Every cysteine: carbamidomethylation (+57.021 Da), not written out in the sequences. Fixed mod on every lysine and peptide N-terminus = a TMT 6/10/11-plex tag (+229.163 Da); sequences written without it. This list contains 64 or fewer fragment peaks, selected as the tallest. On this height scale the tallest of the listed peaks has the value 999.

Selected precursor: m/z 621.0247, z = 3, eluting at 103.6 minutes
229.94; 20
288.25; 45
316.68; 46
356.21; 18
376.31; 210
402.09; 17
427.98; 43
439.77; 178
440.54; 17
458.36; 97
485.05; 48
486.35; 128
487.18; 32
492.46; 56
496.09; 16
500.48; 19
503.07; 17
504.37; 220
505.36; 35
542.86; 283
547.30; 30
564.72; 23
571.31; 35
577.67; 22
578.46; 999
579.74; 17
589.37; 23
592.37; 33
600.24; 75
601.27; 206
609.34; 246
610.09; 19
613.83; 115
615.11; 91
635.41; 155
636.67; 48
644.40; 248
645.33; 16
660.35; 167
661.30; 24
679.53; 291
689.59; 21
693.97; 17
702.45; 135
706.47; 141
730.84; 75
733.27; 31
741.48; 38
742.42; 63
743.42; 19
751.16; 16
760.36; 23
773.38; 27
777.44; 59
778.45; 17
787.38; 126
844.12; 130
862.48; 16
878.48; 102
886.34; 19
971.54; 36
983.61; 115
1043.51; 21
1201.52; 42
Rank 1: SPQSLSAAIAAMQK (confident)
Precursor error: -1.2 ppm; Explained intensity: 53%; Order not fixed by the main ion series: S1-Q3, S4-L5, S6-A8
Ions assigned:
y1	376.31
y2	504.37
y3	635.41
y4	706.47
y5	777.44
y11²⁺	660.35
b5	742.42
b8	971.54
b9²⁺	542.86
b10²⁺	578.46
b11²⁺	613.83
b12²⁺	679.53
y5-NH3	760.36
b8²⁺ or y2-H2O	486.35
parent-H2O³⁺	615.11
y2 M+1	505.36
b5 M+1	743.42
y5 M+1	778.45

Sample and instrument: The origin of the sample is Homo sapiens. Sample details: fraction: 5. The protein sample was treated with trypsin for digestion. Run on Orbitrap Fusion Lumos, fragmented with CID. Fragment m/z values are accurate only to about 0.5.